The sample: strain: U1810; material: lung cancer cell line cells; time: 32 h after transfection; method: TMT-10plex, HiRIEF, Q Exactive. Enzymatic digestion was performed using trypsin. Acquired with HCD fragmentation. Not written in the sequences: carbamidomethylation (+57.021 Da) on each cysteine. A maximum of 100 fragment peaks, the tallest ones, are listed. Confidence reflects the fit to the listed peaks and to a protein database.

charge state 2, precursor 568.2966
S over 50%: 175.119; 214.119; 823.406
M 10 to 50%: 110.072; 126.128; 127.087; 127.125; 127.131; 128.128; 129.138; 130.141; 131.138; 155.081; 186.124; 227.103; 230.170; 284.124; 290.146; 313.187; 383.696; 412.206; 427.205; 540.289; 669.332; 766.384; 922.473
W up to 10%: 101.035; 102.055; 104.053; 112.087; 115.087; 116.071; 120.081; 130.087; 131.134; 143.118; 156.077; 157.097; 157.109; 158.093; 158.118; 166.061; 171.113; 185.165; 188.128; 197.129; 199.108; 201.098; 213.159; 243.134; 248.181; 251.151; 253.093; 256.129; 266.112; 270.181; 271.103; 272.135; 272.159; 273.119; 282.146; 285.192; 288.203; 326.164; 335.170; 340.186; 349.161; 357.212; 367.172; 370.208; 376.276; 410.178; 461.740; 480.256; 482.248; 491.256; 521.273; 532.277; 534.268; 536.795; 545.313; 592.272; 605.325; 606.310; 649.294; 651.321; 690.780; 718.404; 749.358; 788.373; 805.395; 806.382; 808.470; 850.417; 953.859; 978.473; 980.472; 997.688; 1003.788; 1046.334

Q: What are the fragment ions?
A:
* 175.12 = y1 +R
* 290.15 = y2 +D
* 427.21 = y3 +H
* 540.29 = y4 +L
* 669.33 = y5 +E
* 335.17 = y5²⁺
* 766.38 = y6 +P
* 383.70 = y6²⁺
* 823.41 = y7 +G
* 412.21 = y7²⁺
* 922.47 = y8 +V
* 461.74 = y8²⁺
* 101.04 = b1 +[Carbamyl]-G
* 214.12 = b2 +L
* 313.19 = b3 +V
* 370.21 = b4 +G
* 157.11 = y1-H2O
* 158.09 = y1-NH3
* 272.14 = y2-H2O
* 273.12 = y2-NH3
* 410.18 = y3-NH3
* 651.32 = y5-H2O
* 326.16 = y5-H2O²⁺
* 749.36 = y6-NH3
* 805.40 = y7-H2O
* 806.38 = y7-NH3
* 186.12 = a2
* 285.19 = a3
* 127.09 = int(GP-CO)
* 155.08 = int(GP)
* 157.10 = int(VG)
* 185.17 = int(LV-CO)
* 199.11 = int(PE-CO)
* 213.16 = int(LV)
* 227.10 = int(PE)
* 243.13 = int(EL)
* 251.15 = int(LH)
* 253.09 = int(HD)
* 266.11 = int(GPE-H2O)
* 270.18 = int(LVG)
* 284.12 = int(GPE)
* 340.19 = int(PEL)
* 592.27 = int(PELHD)
* 102.06 = immonium E
* 110.07 = immonium H
* 112.09 = immonium R-NH3

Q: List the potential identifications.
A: [Carbamyl]-GLVGPELHDR
Confidence: confident, 99%
Next best: none found

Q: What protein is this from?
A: Plectin (PLEC, Q15149), residues 3888 to 3897.

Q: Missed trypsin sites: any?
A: Missed sites: 0.

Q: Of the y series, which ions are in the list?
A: y1, y2, y3, y4, y5, y6, y7 and y8.

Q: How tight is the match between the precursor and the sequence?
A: Calculated m/z: 568.2964; error: +0.4 ppm.